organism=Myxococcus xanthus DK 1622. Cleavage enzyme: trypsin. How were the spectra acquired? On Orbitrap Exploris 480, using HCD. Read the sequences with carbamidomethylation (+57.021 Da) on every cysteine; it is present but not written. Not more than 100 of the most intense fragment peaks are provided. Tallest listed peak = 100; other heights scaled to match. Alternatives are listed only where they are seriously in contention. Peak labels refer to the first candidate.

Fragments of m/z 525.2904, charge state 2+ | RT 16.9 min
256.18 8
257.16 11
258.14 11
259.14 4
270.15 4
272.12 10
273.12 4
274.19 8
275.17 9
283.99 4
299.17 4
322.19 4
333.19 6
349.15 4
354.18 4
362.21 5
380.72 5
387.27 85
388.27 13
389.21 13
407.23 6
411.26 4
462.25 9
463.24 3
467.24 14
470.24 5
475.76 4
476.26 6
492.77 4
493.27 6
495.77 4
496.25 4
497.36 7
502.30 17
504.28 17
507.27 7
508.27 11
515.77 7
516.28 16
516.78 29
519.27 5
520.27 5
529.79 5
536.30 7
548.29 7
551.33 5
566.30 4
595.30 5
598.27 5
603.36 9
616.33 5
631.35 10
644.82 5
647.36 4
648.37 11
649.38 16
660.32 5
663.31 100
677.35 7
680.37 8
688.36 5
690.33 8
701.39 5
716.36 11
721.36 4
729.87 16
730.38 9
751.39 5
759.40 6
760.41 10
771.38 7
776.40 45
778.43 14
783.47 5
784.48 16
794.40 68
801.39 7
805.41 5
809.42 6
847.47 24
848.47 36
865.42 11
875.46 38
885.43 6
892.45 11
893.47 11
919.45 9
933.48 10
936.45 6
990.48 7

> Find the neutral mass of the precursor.
Evaluating 2 × (m/z − 1.00728) gives 1048.566 Da.

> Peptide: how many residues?
Peptide length = 8 residues.

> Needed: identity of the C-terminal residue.
Arginine, written R.

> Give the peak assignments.
y2 +VR 274.19, y3 +L 387.27, y4 +D 502.30, y5 +E 631.35, y6 +Y 794.40, y7^2 +R 475.76, b2 +VR 256.18, b4 +YE 548.29, b5 +D 663.31, b6 +L 776.40, b7 +V 875.46, y2-NH3 257.16, y7-NH3 933.48, y7-NH3^2 467.24, a7 847.47, parent-H2O^2 516.28, parent-NH3^2 516.78

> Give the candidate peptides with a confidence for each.
VRYEDLVR (secure)

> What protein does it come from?
Biopolymer transport protein, ExbD/TolR family (MXAN_6861, Q1CX95), residues 135 to 142.

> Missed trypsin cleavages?
Total missed: 1 (after R2).

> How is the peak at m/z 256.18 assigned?
m/z 256.18 represents b2, namely the first 2 residues (VR), charge 1+.

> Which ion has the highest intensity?
At m/z 663.31 the ion is b5, which denotes the first 5 residues (VRYED), charge 1+.